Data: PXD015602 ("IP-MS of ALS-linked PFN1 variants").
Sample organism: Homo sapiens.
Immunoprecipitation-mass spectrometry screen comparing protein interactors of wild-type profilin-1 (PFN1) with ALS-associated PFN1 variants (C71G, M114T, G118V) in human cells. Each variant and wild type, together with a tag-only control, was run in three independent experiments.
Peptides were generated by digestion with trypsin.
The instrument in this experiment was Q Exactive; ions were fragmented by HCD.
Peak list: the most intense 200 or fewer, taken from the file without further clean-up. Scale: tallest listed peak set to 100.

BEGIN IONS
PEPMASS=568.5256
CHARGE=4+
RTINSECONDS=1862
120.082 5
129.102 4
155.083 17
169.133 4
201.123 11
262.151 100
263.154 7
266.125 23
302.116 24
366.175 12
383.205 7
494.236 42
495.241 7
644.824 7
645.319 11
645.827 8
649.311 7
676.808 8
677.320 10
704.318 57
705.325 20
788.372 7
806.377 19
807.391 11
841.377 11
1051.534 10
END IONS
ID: DLHQPNTIPGM[+15.9949]PLHPETDSR
P(correct): 90%
Modifications: oxidation on M11 | Calculated mass: 2270.0750 Da | Error: -0.7 ppm | Bond coverage: 7 of 19 | Protein's organism: Homo sapiens | Neutral mass: 2270.073 Da | Order taken from the database: D1-H3, P5-T7, P9-L13, P15-D18, S19-R20
Marked peaks: 262.151 y2, 704.318 y6, 494.236 b4, 302.116 internal-PGM[+15.9949], 266.125 internal-HQ, 705.325 y6 isotope, 806.377 b7, 155.083 internal-PG, 366.175 b3, 841.377 y7, 201.123 a2, 676.808 y12++, 788.372 b7-H2O, 649.311 internal-PGM[+15.9949]PLH, 263.154 y2 isotope, 495.241 internal-M[+15.9949]PLH